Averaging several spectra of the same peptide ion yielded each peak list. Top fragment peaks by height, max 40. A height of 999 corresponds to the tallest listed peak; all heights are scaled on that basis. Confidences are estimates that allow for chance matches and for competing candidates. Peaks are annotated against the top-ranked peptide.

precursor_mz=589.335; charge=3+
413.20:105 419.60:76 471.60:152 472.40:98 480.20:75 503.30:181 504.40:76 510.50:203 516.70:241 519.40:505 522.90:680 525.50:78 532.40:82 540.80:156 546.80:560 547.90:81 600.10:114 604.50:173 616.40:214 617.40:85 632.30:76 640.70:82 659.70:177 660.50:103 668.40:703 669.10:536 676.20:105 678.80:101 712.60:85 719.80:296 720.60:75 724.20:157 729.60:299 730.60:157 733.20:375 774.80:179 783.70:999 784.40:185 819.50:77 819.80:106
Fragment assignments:
503.30,y4
616.40,y5 +L
729.60,y6 +I
471.60,y8^2 +PD
600.10,y10^2 +RT
668.40,y11^2 +H
733.20,y12^2 +E
783.70,y13^2 +T
522.90,y13^3
519.40,b9^2
632.30,b11^2 +IL
676.20,b12^2 +S
413.20,b7^2 or b4-H2O
504.40,y4 iso1
617.40,y5 iso1
730.60,y6 iso1
Proposed peptide: SLTEHRTPDILSRLK (99%)
Mods: none
Chemical formula: C76H132N24O24
Calculated mass: 1764.9846 Da
Share of listed intensity explained: 55%
Cleavages seen: 9 of 14
Species: Schizosaccharomyces pombe

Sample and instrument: The sample comes from Schizosaccharomyces pombe. The method of fragmentation was CID. Expect fragment mass errors of up to 0.5 m/z.